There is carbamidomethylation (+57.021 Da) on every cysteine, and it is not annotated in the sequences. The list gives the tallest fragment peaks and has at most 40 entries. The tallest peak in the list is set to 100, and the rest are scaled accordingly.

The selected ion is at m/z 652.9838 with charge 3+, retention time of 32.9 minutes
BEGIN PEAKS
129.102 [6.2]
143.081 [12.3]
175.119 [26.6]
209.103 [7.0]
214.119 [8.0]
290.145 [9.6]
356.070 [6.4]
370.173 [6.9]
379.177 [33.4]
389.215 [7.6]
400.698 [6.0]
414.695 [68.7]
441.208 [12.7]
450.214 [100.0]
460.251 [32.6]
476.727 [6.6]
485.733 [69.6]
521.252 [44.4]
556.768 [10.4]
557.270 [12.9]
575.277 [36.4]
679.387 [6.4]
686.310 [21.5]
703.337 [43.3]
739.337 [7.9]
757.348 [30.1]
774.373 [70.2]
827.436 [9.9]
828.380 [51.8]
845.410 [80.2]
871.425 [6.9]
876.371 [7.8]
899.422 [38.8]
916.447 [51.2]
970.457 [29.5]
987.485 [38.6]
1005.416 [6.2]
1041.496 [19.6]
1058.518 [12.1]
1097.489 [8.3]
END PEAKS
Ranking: {"EREAAEAAAAAAAAQDAVDR": "confident"}
Mods: none | Chemical formula: C78H129N27O32 | Calculated mass: 1955.9297 Da | Precursor mass error: -0.1 ppm | Bonds covered: 15 of 19 | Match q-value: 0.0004 | Observed mass: 1955.930 Da | Order taken from the database: E1-A5
What each peak is:
143.081: int. AA
175.119: y1
214.119: int. AAA
290.145: y2
370.173: b7-H2O^2
379.177: b7^2
389.215: y3
414.695: b8^2
441.208: b9-H2O^2
450.214: b9^2
460.251: y4
476.727: b10-H2O^2
485.733: b10^2
521.252: b11^2
556.768: b12^2
557.270: b5
575.277: y5
686.310: b6
703.337: y6
739.337: b7-H2O
757.348: b7
774.373: y7
828.380: b8
845.410: y8
871.425: a9
899.422: b9
916.447: y9
970.457: b10
987.485: y10
1041.496: b11
1058.518: y11

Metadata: The proteins had been digested by trypsin. Measurements were performed with Orbitrap Fusion as the instrument.